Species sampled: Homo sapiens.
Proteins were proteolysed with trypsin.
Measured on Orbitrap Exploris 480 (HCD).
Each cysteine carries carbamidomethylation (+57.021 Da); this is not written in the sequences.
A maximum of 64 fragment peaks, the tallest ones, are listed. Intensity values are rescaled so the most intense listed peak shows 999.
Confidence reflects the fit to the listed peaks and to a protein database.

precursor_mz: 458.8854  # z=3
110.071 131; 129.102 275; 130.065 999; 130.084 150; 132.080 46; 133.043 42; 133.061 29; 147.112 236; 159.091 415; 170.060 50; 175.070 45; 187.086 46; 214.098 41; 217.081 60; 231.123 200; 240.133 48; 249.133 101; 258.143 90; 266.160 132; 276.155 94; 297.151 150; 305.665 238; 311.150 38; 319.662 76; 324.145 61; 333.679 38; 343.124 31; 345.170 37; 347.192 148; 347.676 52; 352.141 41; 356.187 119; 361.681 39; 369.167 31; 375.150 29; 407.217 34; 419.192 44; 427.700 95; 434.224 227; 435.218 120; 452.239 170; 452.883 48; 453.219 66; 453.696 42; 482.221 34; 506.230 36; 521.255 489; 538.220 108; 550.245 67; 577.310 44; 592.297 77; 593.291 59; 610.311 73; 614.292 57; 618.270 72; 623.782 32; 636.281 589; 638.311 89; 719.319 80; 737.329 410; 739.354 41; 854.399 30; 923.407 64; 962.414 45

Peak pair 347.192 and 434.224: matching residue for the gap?
Taking the difference yields 87.032, in agreement with serine (S), residue mass 87.032.

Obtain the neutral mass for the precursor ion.
Subtract 1.00728 from the m/z and multiply the result by 3: 1373.634 Da.

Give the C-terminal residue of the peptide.
K, that is, lysine.

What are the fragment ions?
* 147.112 = y1
* 276.155 = y2
* 347.192 = y3
* 434.224 = y4
* 521.255 = y5
* 636.281 = y6
* 737.329 = y7
* 369.167 = y7++
* 923.407 = y8
* 623.782 = y10++
* 266.160 = b2
* 452.239 = b3
* 319.662 = b4++
* 854.399 = b6
* 427.700 = b6++
* 550.245 = b9++
* 129.102 = y1-H2O
* 130.084 = y1-NH3
* 258.143 = y2-H2O
* 618.270 = y6-H2O
* 719.319 = y7-H2O
* 453.696 = y8-NH3++
* 249.133 = b2-NH3
* 311.150 = b4-NH3++
* 452.883 = precursor-H2O+++
* 175.070 = internal SS
* 217.081 = internal TD
* 324.145 = internal HW
* 375.150 = internal SSAE
* 110.071 = imm H
* 159.091 = imm W
* 453.219 = precursor-H2O+++ isotope

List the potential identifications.
KHWWTDSSAEK, probability 0.99

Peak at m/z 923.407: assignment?
m/z 923.407 is assigned as y8, that is, the last 8 residues (WTDSSAEK), charge 1+.

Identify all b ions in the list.
b2, b3, b4, b6 and b9.